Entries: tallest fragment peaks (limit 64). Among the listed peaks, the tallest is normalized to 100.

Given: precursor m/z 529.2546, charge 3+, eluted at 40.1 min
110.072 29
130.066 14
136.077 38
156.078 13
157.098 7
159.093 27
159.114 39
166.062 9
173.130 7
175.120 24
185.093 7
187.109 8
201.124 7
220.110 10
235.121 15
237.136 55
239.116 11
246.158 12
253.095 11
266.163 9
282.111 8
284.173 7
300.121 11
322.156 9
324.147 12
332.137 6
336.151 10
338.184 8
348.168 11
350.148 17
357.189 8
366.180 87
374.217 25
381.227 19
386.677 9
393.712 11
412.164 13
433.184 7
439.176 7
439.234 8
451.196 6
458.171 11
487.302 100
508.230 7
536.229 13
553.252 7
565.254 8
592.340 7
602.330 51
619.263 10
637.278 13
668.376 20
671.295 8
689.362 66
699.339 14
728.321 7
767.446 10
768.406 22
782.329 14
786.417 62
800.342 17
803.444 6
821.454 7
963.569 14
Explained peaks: 175.120 [y1 +R]; 246.158 [y2 +A]; 374.217 [y3 +Q]; 487.302 [y4 +L]; 602.330 [y5 +D]; 689.362 [y6 +S]; 786.417 [y7 +P]; 393.712 [y7^2]; 451.196 [b4]; 637.278 [b5 +W]; 800.342 [b6 +Y]; 357.189 [y3-NH3]; 768.406 [y7-H2O]; 433.184 [b4-H2O]; 619.263 [b5-H2O]; 782.329 [b6-H2O]; 157.098 [PS-CO internal]; 185.093 [PS internal]; 253.095 [DH internal]; 282.111 [PSD-H2O internal]; 300.121 [PSD internal]; 324.147 [HW internal]; 350.148 [PDH internal]; 439.176 [DHW internal]; 536.229 [PDHW internal]; 110.072 [imm(H)]; 136.077 [imm(Y)]; 159.093 [imm(W)]
Shortlist:
1. TPDHWYPSDLQAR (99%)
Modified residues: none; Chemical formula: C71H100N20O22; Mass error: +6.2 ppm; Matched intensity: 55%; Measured neutral mass: 1584.742 Da

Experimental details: The sample was sourced from Homo sapiens. For these spectra the fragmentation method was HCD.